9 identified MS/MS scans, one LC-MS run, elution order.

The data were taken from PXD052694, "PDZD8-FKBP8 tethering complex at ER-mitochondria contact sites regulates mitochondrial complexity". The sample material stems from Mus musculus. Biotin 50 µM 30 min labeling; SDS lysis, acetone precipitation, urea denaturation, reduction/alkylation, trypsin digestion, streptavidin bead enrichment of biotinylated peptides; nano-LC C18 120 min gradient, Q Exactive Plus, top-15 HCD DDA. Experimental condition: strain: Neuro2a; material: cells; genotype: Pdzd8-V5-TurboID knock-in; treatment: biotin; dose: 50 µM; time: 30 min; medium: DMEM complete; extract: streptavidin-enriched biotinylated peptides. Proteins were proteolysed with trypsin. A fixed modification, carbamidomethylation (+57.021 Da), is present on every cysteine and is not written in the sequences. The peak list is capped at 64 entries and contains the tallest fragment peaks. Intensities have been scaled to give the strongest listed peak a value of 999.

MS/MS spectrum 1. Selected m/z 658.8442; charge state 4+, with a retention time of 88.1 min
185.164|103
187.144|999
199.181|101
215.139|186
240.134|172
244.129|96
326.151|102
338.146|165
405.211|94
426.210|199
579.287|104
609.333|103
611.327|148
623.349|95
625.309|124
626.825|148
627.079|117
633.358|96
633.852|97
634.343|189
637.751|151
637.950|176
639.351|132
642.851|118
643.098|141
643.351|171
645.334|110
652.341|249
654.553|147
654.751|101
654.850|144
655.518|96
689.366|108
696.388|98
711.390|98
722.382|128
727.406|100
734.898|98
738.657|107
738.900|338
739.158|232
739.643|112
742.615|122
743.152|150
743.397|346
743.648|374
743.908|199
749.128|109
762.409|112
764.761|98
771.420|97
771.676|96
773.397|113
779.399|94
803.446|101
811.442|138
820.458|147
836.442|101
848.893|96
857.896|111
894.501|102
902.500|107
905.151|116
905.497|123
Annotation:
m/z 338.146: b3
m/z 811.442: y13^2
m/z 625.309: b10-NH3^2
m/z 857.896: b14^2
m/z 579.287: b5
m/z 244.129: y2-NH3
m/z 848.893: b14-H2O^2
m/z 623.349: y15^3
Interpretation: [+42.0106]-SAHLQWM[+15.9949]VVRNCSSFLIKRNK - fairly high, 90%
Elemental formula: C115H186N36O31S2
Share of listed intensity explained: 10%
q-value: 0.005

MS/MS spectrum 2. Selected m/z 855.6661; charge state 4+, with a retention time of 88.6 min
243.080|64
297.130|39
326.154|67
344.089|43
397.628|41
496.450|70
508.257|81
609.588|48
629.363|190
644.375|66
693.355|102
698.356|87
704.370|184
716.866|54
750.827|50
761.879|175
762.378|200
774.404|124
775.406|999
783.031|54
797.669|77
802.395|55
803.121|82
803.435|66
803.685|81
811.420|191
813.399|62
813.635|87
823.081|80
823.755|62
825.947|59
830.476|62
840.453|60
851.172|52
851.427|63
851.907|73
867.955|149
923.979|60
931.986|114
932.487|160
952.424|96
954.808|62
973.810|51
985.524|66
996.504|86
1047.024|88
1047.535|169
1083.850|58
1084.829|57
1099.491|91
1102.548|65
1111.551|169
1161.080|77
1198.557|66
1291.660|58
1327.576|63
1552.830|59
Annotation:
m/z 762.378: y13^2 iso1
m/z 811.420: y14^2
m/z 761.879: y13^2
m/z 1111.551: y19^2
m/z 1047.535: y18^2 iso1
m/z 932.487: y16^2 iso1
m/z 867.955: y15^2
m/z 774.404: y20^3
m/z 931.986: y16^2
m/z 693.355: y12^2
m/z 952.424: b10
m/z 1099.491: b11
m/z 1047.024: y18^2
m/z 698.356: y18^3
m/z 996.504: y17^2
m/z 508.257: y13^3
m/z 1161.080: y20^2
m/z 1198.557: b12
m/z 1102.548: y19-H2O^2
m/z 851.427: precursor-H2O^4 iso1
m/z 1327.576: b13
m/z 1083.850: y29^3
m/z 1291.660: y22^2
m/z 802.395: y14-H2O^2
m/z 851.172: precursor-H2O^4
Interpretation: GIDSEGHAANFVETEQIVHYSGNRASFVQTR - fairly high, 90%
Elemental formula: C147H223N45O50
Share of listed intensity explained: 45%
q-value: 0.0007

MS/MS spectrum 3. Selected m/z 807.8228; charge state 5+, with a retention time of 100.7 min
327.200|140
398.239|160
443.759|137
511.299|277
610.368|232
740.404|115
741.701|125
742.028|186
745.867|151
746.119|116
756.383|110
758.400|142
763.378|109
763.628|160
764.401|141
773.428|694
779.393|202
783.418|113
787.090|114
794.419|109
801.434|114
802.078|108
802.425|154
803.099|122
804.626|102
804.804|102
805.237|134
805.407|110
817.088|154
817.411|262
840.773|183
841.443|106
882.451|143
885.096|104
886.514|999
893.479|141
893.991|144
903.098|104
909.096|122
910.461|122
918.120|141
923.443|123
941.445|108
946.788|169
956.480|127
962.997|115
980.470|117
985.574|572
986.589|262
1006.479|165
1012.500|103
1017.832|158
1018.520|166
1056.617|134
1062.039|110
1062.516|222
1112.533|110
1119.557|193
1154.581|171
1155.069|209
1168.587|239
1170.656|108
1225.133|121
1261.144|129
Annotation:
m/z 886.514: y7
m/z 773.428: y6
m/z 985.574: y8
m/z 511.299: y4
m/z 1168.587: b20^2
m/z 610.368: y5
m/z 779.393: b20^3
m/z 840.773: b22^3
m/z 398.239: b4
m/z 817.088: b21^3
m/z 758.400: y14^2
m/z 327.200: b3
m/z 443.759: y7^2
m/z 1056.617: y9
m/z 741.701: b19^3
m/z 923.443: b16-NH3^2
m/z 1225.133: b21^2
m/z 1170.656: y10
m/z 841.443: y16-H2O^2
Interpretation: LVNAIVWHHEHGSRPELSCLLASGSNNAVIYVHNLK - fairly high, 90%
Elemental formula: C179H280N54O51S
Share of listed intensity explained: 44%
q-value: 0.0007

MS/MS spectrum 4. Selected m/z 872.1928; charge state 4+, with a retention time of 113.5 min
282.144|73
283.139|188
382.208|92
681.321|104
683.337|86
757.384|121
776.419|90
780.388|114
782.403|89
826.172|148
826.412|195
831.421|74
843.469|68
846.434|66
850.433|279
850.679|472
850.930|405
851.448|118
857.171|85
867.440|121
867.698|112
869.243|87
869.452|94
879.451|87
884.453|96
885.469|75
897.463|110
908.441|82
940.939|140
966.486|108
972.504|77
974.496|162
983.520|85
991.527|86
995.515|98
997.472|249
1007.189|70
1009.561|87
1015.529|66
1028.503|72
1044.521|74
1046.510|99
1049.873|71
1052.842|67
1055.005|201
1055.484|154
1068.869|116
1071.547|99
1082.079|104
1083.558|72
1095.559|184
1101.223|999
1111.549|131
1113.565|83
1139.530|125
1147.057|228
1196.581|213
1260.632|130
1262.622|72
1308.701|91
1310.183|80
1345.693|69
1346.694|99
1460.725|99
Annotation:
m/z 1101.223: y29^3
m/z 850.679: y30^4 iso1
m/z 850.930: y30^4 iso2
m/z 850.433: y30^4
m/z 997.472: y16^2
m/z 1147.057: y19^2
m/z 1196.581: y20^2
m/z 1055.005: y17^2
m/z 283.139: internal-PGQ
m/z 826.172: y29^4
m/z 940.939: y15^2
m/z 1111.549: y18^2
m/z 1260.632: y21^2
m/z 1139.530: y9
m/z 1068.869: y28^3
m/z 780.388: y6
m/z 867.698: precursor-H2O^4
m/z 897.463: y23^3
m/z 966.486: b10
m/z 681.321: y5
m/z 1460.725: y25^2
m/z 382.208: internal-PGQV
m/z 991.527: b19^2
m/z 908.441: y7
m/z 1310.183: y22^2
m/z 282.144: b3
m/z 1049.873: y27^3
m/z 1007.189: y26^3
m/z 1345.693: y23^2
Interpretation: SPPGQVTEAVKVAIDLGYRHIDCAQVYQNEK - high, 99%
Elemental formula: C152H241N43O49S
Share of listed intensity explained: 61%
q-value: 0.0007

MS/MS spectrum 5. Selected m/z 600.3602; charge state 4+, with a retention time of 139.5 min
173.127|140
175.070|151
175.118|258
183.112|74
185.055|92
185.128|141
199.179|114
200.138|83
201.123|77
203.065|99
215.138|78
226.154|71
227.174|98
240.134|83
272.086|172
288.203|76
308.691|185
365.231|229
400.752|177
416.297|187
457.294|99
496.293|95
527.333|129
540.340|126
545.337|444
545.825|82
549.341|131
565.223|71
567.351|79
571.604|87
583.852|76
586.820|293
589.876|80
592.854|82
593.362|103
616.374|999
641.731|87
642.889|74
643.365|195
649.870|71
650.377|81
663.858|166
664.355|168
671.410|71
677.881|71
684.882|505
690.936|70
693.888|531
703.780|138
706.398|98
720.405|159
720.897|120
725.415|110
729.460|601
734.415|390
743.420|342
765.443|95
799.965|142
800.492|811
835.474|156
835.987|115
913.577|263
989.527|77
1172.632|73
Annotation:
m/z 616.374: y5
m/z 800.492: y7
m/z 729.460: y6
m/z 693.888: b13^2
m/z 684.882: b13-H2O^2
m/z 545.337: y4
m/z 734.415: b14-H2O^2
m/z 743.420: b14^2
m/z 586.820: b11^2
m/z 913.577: y8
m/z 175.118: y1
m/z 365.231: y6^2
m/z 643.365: b12^2
m/z 416.297: y3
m/z 308.691: y5^2
m/z 400.752: y7^2
m/z 272.086: b3-H2O
m/z 835.474: b16^2
m/z 175.070: a2
m/z 799.965: b15^2
m/z 185.128: internal-AL
m/z 173.127: internal-TV-CO
m/z 703.780: y19^3
m/z 527.333: y4-H2O
m/z 199.179: internal-LI-CO
m/z 203.065: b2
m/z 457.294: y8^2
m/z 227.174: internal-LI
m/z 185.055: b2-H2O
m/z 571.604: y21^4
m/z 200.138: y3-NH3^2
m/z 215.138: internal-IT
m/z 201.123: internal-TV
m/z 288.203: y2
m/z 183.112: internal-TV-H2O
m/z 1172.632: b11
m/z 226.154: internal-PK
Interpretation: DSSPKVRFAALITVLALAEKLR - high, 99%
Elemental formula: C109H188N30O30
Share of listed intensity explained: 77%
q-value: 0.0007

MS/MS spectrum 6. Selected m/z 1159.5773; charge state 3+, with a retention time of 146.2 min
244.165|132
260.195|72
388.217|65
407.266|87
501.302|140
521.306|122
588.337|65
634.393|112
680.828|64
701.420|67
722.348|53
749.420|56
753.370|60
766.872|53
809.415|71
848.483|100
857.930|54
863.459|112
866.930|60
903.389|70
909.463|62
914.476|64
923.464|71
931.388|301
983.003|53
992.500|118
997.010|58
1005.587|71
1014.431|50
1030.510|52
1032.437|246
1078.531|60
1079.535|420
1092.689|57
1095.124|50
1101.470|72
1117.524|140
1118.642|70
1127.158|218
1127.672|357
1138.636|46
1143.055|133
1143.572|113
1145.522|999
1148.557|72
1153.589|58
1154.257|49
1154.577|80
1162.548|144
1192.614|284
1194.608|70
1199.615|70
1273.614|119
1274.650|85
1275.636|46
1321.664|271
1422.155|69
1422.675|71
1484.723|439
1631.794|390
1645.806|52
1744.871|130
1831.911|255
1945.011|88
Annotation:
m/z 1145.522: b9
m/z 1484.723: y12
m/z 1079.535: y9
m/z 1631.794: y13
m/z 931.388: b7
m/z 1192.614: y10
m/z 1321.664: y11
m/z 1831.911: y15
m/z 1032.437: b8
m/z 1117.524: a9
m/z 1143.055: b19^2
m/z 1744.871: y14
m/z 521.306: y4
m/z 1273.614: b10
m/z 992.500: y8
m/z 863.459: y7
m/z 634.393: y5
m/z 1945.011: y16
m/z 407.266: y3
m/z 260.195: y2
m/z 923.464: b16^2
m/z 1199.615: b20^2
m/z 1422.155: b24^2
m/z 388.217: internal-KSTA
m/z 914.476: b16-H2O^2
m/z 680.828: b11^2
m/z 1078.531: b18^2
m/z 866.930: b15^2
m/z 997.010: b17^2
m/z 1153.589: precursor-H2O^3
m/z 749.420: y6
m/z 857.930: b15-H2O^2
m/z 722.348: b12-H2O^2
m/z 766.872: b13^2
m/z 1645.806: b14
m/z 1014.431: b8-H2O
Interpretation: DEQERCITIKSTAISLFYELSENDLNFIK - high, 99%
Elemental formula: C153H242N38O52S
Share of listed intensity explained: 69%
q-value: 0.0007

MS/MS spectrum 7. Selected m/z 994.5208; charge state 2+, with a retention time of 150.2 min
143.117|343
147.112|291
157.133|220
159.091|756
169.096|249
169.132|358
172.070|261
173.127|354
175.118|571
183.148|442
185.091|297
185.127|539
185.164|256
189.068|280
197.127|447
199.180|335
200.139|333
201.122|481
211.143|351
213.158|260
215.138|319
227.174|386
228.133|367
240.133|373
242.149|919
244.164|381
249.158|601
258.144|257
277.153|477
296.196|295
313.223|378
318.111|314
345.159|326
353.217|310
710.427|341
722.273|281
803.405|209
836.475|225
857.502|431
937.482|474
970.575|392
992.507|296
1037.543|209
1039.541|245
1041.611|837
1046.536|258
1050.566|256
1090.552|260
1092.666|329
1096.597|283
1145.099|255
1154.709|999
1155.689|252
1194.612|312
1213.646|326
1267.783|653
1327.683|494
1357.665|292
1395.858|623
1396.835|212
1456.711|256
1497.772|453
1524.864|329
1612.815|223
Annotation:
m/z 249.158: a2
m/z 175.118: y1
m/z 1327.683: y10
m/z 277.153: b2
m/z 937.482: y7
m/z 1497.772: y12
m/z 1213.646: y9
m/z 1050.566: y8
m/z 1612.815: y13
Interpretation: YLVDGINYLLQMLNYR - high, 99%
Elemental formula: C92H142N22O25S
Share of listed intensity explained: 16%
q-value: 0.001
Apparently also in the isolation window: GMEFEGAIIALFHLLATR [z=2] - b2 189.068, b3 318.111, y6 710.427, b7 722.273, y8 970.575, y9 1041.611, y11 1267.783

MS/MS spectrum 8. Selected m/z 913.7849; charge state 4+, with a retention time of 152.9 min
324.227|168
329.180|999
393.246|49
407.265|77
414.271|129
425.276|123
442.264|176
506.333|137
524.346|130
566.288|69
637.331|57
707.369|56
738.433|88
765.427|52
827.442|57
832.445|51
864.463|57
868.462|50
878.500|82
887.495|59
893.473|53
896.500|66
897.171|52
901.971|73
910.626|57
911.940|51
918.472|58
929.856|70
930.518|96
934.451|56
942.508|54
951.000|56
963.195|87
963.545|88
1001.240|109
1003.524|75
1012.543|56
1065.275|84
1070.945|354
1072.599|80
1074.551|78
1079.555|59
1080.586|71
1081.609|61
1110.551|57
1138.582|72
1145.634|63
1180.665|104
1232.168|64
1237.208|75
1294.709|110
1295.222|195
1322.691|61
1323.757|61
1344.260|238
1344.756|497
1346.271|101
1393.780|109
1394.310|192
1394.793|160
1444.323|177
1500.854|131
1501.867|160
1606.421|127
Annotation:
m/z 329.180: b3
m/z 1344.756: y23^2 iso1
m/z 1070.945: y28^3
m/z 1344.260: y23^2
m/z 1295.222: y22^2 iso1
m/z 1444.323: b26^2
m/z 442.264: b4
m/z 324.227: internal-IPL
m/z 1500.854: y26^2
m/z 414.271: a4
m/z 425.276: internal-PLLT
m/z 1294.709: y22^2
m/z 1393.780: y24^2
m/z 1180.665: y20^2
m/z 963.195: y25^3
m/z 878.500: y7
m/z 1072.599: y18-NH3^2
m/z 1237.208: y21^2
m/z 1080.586: y9
m/z 566.288: y4
m/z 896.500: y23^3
m/z 1322.691: y11
m/z 637.331: y5
m/z 765.427: y6
Interpretation: TINIPLLTVVDLAQLTLLRELIEAMLKAYQQK - fairly high, 90%
Elemental formula: C167H287N41O47S
Share of listed intensity explained: 57%
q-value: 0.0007

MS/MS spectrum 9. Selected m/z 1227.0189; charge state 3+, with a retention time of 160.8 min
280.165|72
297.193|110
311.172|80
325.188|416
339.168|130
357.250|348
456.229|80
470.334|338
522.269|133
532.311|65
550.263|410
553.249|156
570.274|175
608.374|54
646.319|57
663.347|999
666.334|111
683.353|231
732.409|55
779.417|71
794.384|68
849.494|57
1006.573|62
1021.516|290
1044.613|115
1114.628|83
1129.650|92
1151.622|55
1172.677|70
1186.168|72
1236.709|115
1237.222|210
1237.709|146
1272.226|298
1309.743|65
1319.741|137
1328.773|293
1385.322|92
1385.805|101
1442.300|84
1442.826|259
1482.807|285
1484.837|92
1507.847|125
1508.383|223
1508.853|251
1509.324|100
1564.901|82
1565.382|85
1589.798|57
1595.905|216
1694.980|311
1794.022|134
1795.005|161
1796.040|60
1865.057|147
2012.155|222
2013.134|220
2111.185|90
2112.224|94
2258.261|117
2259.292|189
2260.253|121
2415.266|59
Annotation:
m/z 663.347: b6
m/z 325.188: internal-NLP
m/z 550.263: b5
m/z 357.250: y3
m/z 470.334: y4
m/z 1694.980: y14
m/z 1482.807: y12
m/z 1508.853: y26^2
m/z 2012.155: y17
m/z 1595.905: y13
m/z 1865.057: y16
m/z 1319.741: y11
m/z 1794.022: y15
m/z 522.269: a5
m/z 339.168: b3
m/z 2258.261: y19
m/z 1044.613: y9
m/z 1129.650: y19^2
m/z 2111.185: y18
m/z 1565.382: y27^2
m/z 311.172: a3
m/z 1172.677: y10
m/z 1006.573: y17^2
m/z 646.319: b6-NH3
Interpretation: [-17.0265]-QNLPNLM[+15.9949]NLIATVFVFAVVIYFQGFRVDLPIK - fairly high, 90%
Elemental formula: C177H272N40O43S
Share of listed intensity explained: 51%
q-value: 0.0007